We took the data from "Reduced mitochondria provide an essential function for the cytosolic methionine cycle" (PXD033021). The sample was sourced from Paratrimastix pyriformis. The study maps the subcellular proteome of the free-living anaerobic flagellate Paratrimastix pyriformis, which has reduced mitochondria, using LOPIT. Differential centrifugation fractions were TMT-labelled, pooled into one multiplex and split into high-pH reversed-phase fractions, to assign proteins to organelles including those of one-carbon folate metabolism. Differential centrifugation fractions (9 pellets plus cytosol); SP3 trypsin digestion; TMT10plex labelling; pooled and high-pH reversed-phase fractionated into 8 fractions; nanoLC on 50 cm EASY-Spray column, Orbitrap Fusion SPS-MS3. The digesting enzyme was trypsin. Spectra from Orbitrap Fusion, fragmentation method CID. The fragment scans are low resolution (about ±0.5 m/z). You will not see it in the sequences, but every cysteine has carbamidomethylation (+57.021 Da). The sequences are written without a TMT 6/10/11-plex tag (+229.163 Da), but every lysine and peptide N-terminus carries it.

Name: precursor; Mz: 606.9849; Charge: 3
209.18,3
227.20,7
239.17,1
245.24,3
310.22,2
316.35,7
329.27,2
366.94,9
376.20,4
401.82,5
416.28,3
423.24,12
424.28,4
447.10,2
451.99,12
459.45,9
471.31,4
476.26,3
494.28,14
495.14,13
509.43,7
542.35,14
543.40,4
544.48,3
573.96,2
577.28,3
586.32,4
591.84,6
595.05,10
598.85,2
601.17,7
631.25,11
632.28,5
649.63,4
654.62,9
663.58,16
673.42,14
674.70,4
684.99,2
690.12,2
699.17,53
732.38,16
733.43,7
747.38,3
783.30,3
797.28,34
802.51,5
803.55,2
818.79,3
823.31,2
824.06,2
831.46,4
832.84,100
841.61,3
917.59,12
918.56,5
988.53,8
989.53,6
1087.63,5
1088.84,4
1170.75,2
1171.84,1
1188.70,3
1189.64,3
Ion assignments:
- y2-H2O, 209.18
- y2, 227.20
- y6²⁺, 316.35
- b1, 329.27
- y7²⁺, 366.94
- y8²⁺, 416.28
- y4, 423.24
- y4 M+1, 424.28
- y9²⁺, 451.99
- b7²⁺, 459.45
- b3, 471.31
- y5-H2O, 476.26
- y5, 494.28
- y10²⁺, 509.43
- b4, 542.35
- b4 M+1, 543.40
- b10²⁺, 595.05
- y6, 631.25
- y6 M+1, 632.28
- b11-H2O²⁺, 654.62
- b11²⁺, 663.58
- b5, 673.42
- b12²⁺, 699.17
- y7, 732.38
- y7 M+1, 733.43
- b13²⁺, 747.38
- b14²⁺, 797.28
- b6, 802.51
- b6 M+1, 803.55
- y8, 831.46
- b15²⁺, 832.84
- b7, 917.59
- b7 M+1, 918.56
- b8, 988.53
- b8 M+1, 989.53
- b9, 1087.63
- b10, 1188.70
- b10 M+1, 1189.64
Proposed sequence: VAAAMEDAVTHAPVAH
Conf.: 0.99
Alternative assignments: none
Molecular formula: C76[13C]4H128N21[15N]O24S
Calculated monoisotopic mass: 1817.9297 Da
Explained intensity: 83%
Cleavages seen: 14 of 15
Protein: Aspartate aminotransferase (PAPYR_930, A0ABQ8UXL7)
Species: Paratrimastix pyriformis